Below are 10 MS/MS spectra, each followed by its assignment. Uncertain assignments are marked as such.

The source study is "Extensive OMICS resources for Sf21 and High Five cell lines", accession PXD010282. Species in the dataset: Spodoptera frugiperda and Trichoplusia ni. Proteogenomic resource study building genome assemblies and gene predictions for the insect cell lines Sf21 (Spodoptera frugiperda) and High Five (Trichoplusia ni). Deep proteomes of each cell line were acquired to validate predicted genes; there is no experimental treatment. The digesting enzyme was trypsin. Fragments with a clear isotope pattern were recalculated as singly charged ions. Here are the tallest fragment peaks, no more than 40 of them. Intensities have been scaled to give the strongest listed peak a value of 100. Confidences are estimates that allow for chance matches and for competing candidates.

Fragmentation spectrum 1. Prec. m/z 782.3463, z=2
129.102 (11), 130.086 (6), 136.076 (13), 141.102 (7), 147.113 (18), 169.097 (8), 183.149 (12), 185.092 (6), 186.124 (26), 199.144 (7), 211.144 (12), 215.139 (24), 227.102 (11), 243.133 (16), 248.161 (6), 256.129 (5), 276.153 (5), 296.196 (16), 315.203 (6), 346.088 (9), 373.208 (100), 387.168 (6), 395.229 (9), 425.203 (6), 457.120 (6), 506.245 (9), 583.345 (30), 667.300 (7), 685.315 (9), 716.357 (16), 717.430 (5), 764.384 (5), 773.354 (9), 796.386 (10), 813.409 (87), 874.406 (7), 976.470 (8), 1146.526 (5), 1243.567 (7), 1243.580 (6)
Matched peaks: 147.113 y1, 716.357 y6, 813.409 y7, 976.470 y8, 243.133 b2, 129.102 y1-H2O, 130.086 y1-NH3, 796.386 y7-NH3, 215.139 a2, 346.088 int(DDD), 425.203 int(PPTE), 667.300 int(PPTENQ), 136.076 Y immonium
Shortlist:
1. IEDDDYPPTENQK [90%]
Calculated mass: 1562.6736 Da
Species: Spodoptera frugiperda
Order taken from the database: I1-E2, P8-Q12

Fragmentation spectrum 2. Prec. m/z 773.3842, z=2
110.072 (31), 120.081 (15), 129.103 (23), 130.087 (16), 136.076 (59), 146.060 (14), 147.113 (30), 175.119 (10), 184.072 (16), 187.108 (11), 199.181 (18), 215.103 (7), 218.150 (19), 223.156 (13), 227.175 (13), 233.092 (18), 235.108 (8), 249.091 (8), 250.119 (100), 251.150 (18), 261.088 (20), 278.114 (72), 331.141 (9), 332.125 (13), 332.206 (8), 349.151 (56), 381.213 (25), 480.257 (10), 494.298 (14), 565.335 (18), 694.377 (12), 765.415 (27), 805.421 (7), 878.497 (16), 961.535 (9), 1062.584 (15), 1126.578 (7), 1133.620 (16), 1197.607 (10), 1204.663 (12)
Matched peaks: 147.113 y1, 218.150 y2, 381.213 y3, 494.298 y4, 565.335 y5, 694.377 y6, 765.415 y7, 878.497 y8, 1126.578 y10, 278.114 b2, 349.151 b3, 129.103 y1-H2O, 130.087 y1-NH3, 961.535 y9-CH4SO, 1062.584 y10-CH4SO, 1133.620 y11-CH4SO, 1204.663 y12-CH4SO, 261.088 b2-NH3, 331.141 b3-H2O, 332.125 b3-NH3, 250.119 a2, 235.108 int(YA), 249.091 int(TM(+15.99)), 136.076 Y immonium
Shortlist:
1. NYAATM(+15.99)IAEALYAK [99%]
Calculated mass: 1544.7545 Da
Order taken from the database: N1-Y2, T5-M6

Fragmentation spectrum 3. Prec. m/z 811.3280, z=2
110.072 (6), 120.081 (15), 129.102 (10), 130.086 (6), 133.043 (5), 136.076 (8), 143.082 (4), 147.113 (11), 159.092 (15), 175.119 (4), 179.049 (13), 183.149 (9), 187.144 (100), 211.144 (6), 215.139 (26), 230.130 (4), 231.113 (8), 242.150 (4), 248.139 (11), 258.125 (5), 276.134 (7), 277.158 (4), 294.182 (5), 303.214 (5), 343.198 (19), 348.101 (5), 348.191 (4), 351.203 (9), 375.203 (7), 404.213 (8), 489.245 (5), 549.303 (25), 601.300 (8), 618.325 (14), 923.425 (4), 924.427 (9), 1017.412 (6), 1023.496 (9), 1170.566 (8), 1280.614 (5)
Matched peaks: 179.049 y1, 924.427 b7, 110.072 H immonium, 120.081 F immonium, 133.043 C(cam) immonium, 136.076 Y immonium, 159.092 W immonium
Shortlist:
1. LFHDFTYM(+15.99)ADWC(+57.02) [60%]
2. something else [40%]

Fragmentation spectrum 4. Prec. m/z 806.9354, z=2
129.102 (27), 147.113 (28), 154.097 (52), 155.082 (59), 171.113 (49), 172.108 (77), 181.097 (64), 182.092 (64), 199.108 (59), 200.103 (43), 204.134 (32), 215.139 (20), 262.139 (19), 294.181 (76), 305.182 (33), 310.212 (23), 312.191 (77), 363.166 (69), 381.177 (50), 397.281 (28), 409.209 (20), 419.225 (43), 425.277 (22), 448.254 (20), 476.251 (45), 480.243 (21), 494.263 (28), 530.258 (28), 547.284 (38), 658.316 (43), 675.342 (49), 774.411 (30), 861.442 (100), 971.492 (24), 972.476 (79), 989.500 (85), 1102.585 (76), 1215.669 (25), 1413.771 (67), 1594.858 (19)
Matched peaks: 147.113 y1, 204.134 y2, 305.182 y3, 419.225 y4, 547.284 y5, 675.342 y6, 774.411 y7, 861.442 y8, 989.500 y9, 1102.585 y10, 1215.669 y11, 1413.771 y13, 200.103 b2, 129.102 y1-H2O, 530.258 y5-NH3, 658.316 y6-NH3, 971.492 y9-H2O, 972.476 y9-NH3, 182.092 b2-H2O, 381.177 b4-NH3, 494.263 b5-NH3, 172.108 a2, 171.113 int(PT-CO), 181.097 int(PT-H2O), 199.108 int(PT), 215.139 int(TL), 294.181 int(PTL-H2O), 312.191 int(PTL), 425.277 int(PTLI)
Shortlist:
1. QAPTLIQSVQQNTGK [99%]
Calculated mass: 1611.8580 Da
Order taken from the database: Q1-A2, P3-T4

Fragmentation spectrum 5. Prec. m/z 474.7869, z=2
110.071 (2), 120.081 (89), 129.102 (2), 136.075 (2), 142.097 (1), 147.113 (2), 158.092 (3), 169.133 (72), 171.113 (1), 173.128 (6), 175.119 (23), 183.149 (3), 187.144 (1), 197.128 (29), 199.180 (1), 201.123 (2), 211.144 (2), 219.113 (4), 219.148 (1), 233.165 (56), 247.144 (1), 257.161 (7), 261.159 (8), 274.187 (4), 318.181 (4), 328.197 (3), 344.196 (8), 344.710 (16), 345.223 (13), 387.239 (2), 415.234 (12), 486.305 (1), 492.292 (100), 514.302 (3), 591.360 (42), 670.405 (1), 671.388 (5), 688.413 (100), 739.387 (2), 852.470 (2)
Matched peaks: 175.119 y1, 274.187 y2, 345.223 y3, 492.292 y4, 591.360 y5, 688.413 y6, 344.710 y6 2+, 261.159 b2, 158.092 y1-NH3, 257.161 y2-NH3, 328.197 y3-NH3, 671.388 y6-NH3, 233.165 a2, 169.133 int(PV-CO), 171.113 int(AV), 183.149 int(LP-CO), 197.128 int(PV), 211.144 int(LP), 219.113 int(FA), 219.148 int(VF-CO), 247.144 int(VF), 318.181 int(VFA), 344.196 int(PVF), 415.234 int(PVFA), 514.302 int(PVFAV), 120.081 F immonium
Shortlist:
1. FLPVFAVR [99%]
Calculated mass: 947.5593 Da
Order taken from the database: F1-L2

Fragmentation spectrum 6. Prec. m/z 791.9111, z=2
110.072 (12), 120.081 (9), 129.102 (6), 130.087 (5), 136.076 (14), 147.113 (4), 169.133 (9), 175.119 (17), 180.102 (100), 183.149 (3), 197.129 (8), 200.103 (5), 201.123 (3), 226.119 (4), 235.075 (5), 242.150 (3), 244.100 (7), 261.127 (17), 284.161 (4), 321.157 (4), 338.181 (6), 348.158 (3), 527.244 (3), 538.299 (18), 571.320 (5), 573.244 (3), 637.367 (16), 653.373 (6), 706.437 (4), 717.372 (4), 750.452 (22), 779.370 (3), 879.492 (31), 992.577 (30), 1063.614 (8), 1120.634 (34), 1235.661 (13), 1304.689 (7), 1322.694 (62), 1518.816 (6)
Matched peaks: 175.119 y1, 338.181 y2, 538.299 y4, 637.367 y5, 750.452 y6, 879.492 y7, 992.577 y8, 1063.614 y9, 1120.634 y10, 1235.661 y11, 1322.694 y12, 261.127 b2, 348.158 b3, 321.157 y2-NH3, 1304.689 y12-H2O, 197.129 b2-CH4SO, 284.161 b3-CH4SO, 527.244 b6-CH4SO, 201.123 int(SL), 235.075 int(M(+15.99)S), 242.150 int(GAL), 136.076 Y immonium
Shortlist:
1. LM(+15.99)SDGALEIVSLYR [99%]
Calculated mass: 1581.8072 Da
Order taken from the database: L1-M2, S11-L12

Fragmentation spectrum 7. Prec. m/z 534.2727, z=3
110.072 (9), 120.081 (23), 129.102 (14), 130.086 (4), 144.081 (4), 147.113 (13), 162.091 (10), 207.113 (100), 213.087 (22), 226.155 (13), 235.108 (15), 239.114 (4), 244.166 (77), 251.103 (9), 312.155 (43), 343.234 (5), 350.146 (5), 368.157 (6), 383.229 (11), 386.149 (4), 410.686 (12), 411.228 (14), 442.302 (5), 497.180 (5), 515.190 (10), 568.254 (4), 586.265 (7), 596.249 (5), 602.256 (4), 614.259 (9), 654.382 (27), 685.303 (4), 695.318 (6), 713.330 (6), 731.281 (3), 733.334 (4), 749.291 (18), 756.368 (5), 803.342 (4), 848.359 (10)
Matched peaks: 147.113 y1, 244.166 y2, 343.234 y3, 442.302 y4, 654.382 y6, 235.108 b2, 602.256 b5, 749.291 b6, 848.359 b7, 129.102 y1-H2O, 130.086 y1-NH3, 226.155 y2-H2O, 731.281 b6-H2O, 207.113 a2, 213.087 int(PD), 239.114 int(TH), 312.155 int(VPD), 350.146 int(ETH-H2O), 368.157 int(ETH), 386.149 int(THM(+15.99)), 515.190 int(ETHM(+15.99)), 110.072 H immonium, 120.081 F immonium
Shortlist:
1. SFETHM(+15.99)VVPDVVPK [99%]
Calculated mass: 1599.7967 Da
Species: Spodoptera frugiperda
Order taken from the database: S1-F2, E3-H5, P9-D10

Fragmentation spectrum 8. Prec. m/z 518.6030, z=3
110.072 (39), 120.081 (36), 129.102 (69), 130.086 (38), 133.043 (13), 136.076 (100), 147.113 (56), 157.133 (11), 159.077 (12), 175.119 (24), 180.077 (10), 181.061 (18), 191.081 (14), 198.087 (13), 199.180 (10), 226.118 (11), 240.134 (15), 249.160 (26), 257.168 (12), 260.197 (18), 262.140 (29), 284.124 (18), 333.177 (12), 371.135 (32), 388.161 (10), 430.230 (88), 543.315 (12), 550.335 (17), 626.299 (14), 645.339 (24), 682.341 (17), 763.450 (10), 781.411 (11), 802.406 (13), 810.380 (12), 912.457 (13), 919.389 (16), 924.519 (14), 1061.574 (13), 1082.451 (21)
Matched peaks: 147.113 y1, 260.197 y2, 924.519 y8, 1061.574 y9, 129.102 y1-H2O, 130.086 y1-NH3, 249.160 a2, 110.072 H immonium, 136.076 Y immonium
Shortlist:
1. LYDTHGLHEEVIK [90%]
Calculated mass: 1552.7886 Da
Order taken from the database: L1-T4, G6-V11

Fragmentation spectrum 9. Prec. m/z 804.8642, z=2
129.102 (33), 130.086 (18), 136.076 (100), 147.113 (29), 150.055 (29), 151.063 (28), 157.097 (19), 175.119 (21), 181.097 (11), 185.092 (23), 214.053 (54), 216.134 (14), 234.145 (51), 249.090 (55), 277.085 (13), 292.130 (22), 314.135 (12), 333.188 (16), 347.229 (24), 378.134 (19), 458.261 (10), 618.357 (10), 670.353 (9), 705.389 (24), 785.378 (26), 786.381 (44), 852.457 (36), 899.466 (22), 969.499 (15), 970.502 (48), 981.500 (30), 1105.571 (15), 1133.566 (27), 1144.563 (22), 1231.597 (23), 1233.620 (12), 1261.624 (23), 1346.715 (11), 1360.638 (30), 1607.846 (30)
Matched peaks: 175.119 y1, 333.188 y3, 618.357 y6, 705.389 y7, 852.457 y8, 981.500 y9, 1144.563 y10, 1231.597 y11, 1360.638 y12, 249.090 b2, 378.134 b3, 185.092 b2-CH4SO, 314.135 b3-CH4SO, 136.076 Y immonium
Shortlist:
1. TM(+15.99)ESYEFSTALSAR [60%]
2. TM(+15.99)ESYEFSTAISAR [40%]

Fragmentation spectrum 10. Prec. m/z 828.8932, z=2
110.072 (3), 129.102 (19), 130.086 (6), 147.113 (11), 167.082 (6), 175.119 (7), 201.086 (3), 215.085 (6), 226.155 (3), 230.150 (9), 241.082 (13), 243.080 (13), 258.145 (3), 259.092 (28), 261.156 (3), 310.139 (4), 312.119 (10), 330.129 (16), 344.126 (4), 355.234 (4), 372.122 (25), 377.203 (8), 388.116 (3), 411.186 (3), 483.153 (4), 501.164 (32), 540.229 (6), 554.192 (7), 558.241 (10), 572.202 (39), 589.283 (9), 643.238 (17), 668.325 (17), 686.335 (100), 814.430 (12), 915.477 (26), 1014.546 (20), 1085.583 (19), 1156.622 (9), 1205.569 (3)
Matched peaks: 147.113 y1, 377.203 y3, 589.283 y5, 686.335 y6, 814.430 y7, 915.477 y8, 1014.546 y9, 1085.583 y10, 1156.622 y11, 243.080 b2, 372.122 b3, 501.164 b4, 572.202 b5, 643.238 b6, 129.102 y1-H2O, 130.086 y1-NH3, 258.145 y2-H2O, 668.325 y6-H2O, 483.153 b4-H2O, 554.192 b5-H2O, 215.085 a2, 344.126 a3, 201.086 int(EA), 226.155 int(KP), 230.150 int(TK), 241.082 int(EE-H2O), 259.092 int(EE), 310.139 int(PPD), 312.119 int(EEA-H2O), 330.129 int(EEA), 411.186 int(PPDT), 540.229 int(PPDTE)
Shortlist:
1. (-17.03)-QMEEAAVTKPPDTEK [99%]
Calculated mass: 1655.7713 Da
Order taken from the database: Q1-M2, P11-D12, T13-E14